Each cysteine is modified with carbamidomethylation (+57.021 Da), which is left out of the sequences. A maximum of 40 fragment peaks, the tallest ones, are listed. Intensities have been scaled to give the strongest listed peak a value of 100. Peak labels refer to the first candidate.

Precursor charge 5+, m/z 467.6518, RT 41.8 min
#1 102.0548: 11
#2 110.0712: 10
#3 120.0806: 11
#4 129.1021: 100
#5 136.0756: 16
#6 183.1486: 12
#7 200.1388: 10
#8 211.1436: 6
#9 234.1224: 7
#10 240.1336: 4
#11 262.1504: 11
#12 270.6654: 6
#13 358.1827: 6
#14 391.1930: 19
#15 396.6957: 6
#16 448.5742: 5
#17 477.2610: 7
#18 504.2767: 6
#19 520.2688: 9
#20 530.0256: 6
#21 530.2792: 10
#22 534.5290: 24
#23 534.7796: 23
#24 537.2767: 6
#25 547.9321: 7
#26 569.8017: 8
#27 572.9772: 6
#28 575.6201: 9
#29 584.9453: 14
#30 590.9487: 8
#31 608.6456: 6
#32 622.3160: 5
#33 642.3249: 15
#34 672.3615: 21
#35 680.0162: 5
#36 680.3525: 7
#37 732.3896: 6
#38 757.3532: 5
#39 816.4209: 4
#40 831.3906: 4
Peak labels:
| m/z | ion |
|---|---|
| 102.0548 | immonium E |
| 110.0712 | immonium H |
| 200.1388 | b2 |
| 262.1504 | y2 |
| 358.1827 | y6-17(2+) |
| 391.1930 | y3 |
| 448.5742 | y11(3+) |
| 504.2767 | y4 |
| 537.2767 | y13(3+) |
| 575.6201 | y14(3+) |
| 608.6456 | y15(3+) |
| 642.3249 | y16(3+) |
| 672.3615 | y11(2+) |
| 680.0162 | y17(3+) |
| 680.3525 | y17(3+) isotope |
| 732.3896 | y6 |
Top candidate: AKPLTVDHEPEKEKDLIESR
Confidence in the match: confident
PTMs: none
Molecular formula: C101H168N28O35
Calculated mass: 2333.2227 Da
Mass error: -0.0 ppm
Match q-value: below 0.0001
Precursor neutral mass: 2333.223 Da
Residues whose order the peaks leave open: A1-K2, H8-E9, P10-K14, D15-L16, S19-R20

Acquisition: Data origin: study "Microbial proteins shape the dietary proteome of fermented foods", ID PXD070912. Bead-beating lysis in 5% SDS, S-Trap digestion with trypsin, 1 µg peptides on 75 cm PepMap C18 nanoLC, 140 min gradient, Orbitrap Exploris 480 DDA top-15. The proteins underwent trypsin digestion. The mass spectrometer used was Orbitrap Exploris 480, with HCD as the fragmentation method.